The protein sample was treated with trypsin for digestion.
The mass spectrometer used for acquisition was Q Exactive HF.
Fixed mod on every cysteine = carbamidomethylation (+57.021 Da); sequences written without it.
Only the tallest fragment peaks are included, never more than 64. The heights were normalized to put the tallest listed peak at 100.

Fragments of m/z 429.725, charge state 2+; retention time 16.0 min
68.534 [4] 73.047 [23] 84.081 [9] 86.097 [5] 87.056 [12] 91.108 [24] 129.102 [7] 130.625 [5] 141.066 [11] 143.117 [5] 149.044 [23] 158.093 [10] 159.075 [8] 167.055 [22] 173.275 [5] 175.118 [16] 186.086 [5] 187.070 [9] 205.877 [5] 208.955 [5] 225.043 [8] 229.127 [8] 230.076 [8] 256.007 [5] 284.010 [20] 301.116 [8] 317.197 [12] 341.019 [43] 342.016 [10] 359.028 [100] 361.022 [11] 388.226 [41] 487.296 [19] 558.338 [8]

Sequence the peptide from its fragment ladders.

Precursor record: m/z 429.725 | charge 2+ | neutral mass 857.435 Da.

y series, read from the C-terminus, beginning at water plus a proton (19.018):
y1 175.118: +156.100 = R
y3 317.197: +142.079 = a gap consistent with A + A
y4 388.226: +71.029 = A
y5 487.296: +99.070 = V
y6 558.338: +71.042 = A
Whole peptide (MH+) minus the last y ion: 300.10 = a gap that could be H + Y, or N + W

The b ions, taken from the N-terminus, build up from a proton (1.007):
b ion 187.070: +186.063 = a gap that could be W, or A + D, or E + G
b ion 301.116: +114.046 = N

Result: <186.063>NAVA<142.079>R, incomplete where a mass is shown.

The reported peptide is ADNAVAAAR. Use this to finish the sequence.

- AD: calculated 186.064, observed 186.063
- AA: calculated 142.074, observed 142.079
Whole peptide: calculated 857.436 Da, measured 857.435.

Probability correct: 0.99
Peaks accounted for: 388.226 (y4), 487.296 (y5), 175.118 (y1), 87.056 (imm N), 317.197 (y3), 158.093 (y1-NH3), 187.070 (b2), 229.127 (y2-NH3), 558.338 (y6), 159.075 (a2), 301.116 (b3)